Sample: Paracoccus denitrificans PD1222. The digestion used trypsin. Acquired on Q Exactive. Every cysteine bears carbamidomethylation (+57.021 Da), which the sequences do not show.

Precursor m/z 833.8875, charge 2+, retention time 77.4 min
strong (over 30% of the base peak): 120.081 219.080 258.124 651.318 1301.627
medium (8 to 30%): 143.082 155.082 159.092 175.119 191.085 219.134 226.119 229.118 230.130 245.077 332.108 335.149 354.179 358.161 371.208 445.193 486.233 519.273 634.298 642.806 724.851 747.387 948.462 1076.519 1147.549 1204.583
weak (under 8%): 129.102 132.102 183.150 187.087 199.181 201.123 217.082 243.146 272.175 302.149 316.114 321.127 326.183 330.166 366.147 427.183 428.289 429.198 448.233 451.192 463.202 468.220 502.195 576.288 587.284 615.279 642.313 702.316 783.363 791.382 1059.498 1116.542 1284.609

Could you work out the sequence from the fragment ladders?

The precursor's neutral mass is 1665.760 Da, given m/z 833.8875 and charge 2+.

From the C-terminus, the y series, with water plus one proton (19.018) as its origin:
y1 175.119: +156.101 = R
y2 335.149: +160.030 = C(+57.02)
y3 448.233: +113.084 = L/I
y4 519.273: +71.040 = A
y5 634.298: +115.025 = D
y6 747.387: +113.089 = L/I
y8 948.462: +201.075 = tentatively N + S, order unknown
y9 1076.519: +128.057 = Q
y10 1147.549: +71.030 = A
y11 1204.583: +57.034 = G
y12 1301.627: +97.044 = P
MH+ exceeds the last y ion by 365.14, corresponding to a gap of unknown composition

b ladder (N-terminus first), start = proton (1.007):
b2 219.080: +218.073 = tentatively A + M(+15.99), or M + S, order unknown
b3 366.147: +147.067 = F
b4 463.202: +97.055 = P

What the steps support is [gap 218.073]FPGAQ[gap 201.075]LDALCR; they leave the rest open. Any L could be I.

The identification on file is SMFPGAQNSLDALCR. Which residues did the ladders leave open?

SM weighs 218.073, for the gap of 218.073.
NS weighs 201.075, for the gap of 201.075.
Total: 1665.760 Da calculated, 1665.760 Da from the precursor.

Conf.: 99%
Explained peaks:
120.08	imm. F
155.08	PG internal
175.12	y1+
191.09	a2+
201.12	SL internal
219.08	b2+
226.12	PGA internal
229.12	LD internal
302.15	FPG internal
335.15	y2+
354.18	PGAQ internal
366.15	b3+
445.19	b4-H2O+
448.23	y3+
463.20	b4+
468.22	PGAQN internal
519.27	y4+
634.30	y5+
642.31	y12-H2O++
642.81	y12-NH3++
651.32	y12++
724.85	y13++
747.39	y6+
948.46	y8+
1059.50	y9-NH3+
1076.52	y9+
1147.55	y10+
1204.58	y11+
1284.61	y12-NH3+
1301.63	y12+